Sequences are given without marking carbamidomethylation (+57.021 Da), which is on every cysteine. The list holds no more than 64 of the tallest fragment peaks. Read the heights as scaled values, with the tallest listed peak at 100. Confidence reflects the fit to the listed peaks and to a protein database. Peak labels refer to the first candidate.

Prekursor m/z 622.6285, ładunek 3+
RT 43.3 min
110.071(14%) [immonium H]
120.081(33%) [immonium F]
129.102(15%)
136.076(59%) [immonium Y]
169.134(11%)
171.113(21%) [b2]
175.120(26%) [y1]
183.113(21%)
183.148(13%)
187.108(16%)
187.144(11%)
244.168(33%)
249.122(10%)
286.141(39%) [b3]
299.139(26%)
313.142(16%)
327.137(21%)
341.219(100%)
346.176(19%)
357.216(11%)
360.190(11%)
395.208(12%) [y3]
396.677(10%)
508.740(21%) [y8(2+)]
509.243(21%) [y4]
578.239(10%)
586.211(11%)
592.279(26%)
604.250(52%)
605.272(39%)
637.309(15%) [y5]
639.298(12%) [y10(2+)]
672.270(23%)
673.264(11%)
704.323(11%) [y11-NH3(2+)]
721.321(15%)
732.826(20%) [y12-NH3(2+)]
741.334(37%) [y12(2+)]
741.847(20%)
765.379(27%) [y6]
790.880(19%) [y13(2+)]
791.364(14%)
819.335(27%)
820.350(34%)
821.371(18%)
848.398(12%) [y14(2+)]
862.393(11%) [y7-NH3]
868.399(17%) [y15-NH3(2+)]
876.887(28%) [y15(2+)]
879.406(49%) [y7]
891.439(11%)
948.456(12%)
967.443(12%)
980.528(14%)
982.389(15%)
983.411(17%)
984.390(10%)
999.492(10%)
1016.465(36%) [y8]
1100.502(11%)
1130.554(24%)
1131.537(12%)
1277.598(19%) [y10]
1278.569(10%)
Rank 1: IGDVGFFNHNQQNGYR
Match probability: 99%
Modified residues: none; Calculated monoisotopic mass: 1864.8605 Da; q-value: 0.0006; Measured neutral mass: 1864.864 Da

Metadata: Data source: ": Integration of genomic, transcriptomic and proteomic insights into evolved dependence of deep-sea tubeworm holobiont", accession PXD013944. The sample: organism: Paraescarpia echinospica with endosymbiont; material: trophosome; setting: deep-sea cold seep. Digestion protease: trypsin. Tandem mass spectra were obtained on LTQ Orbitrap.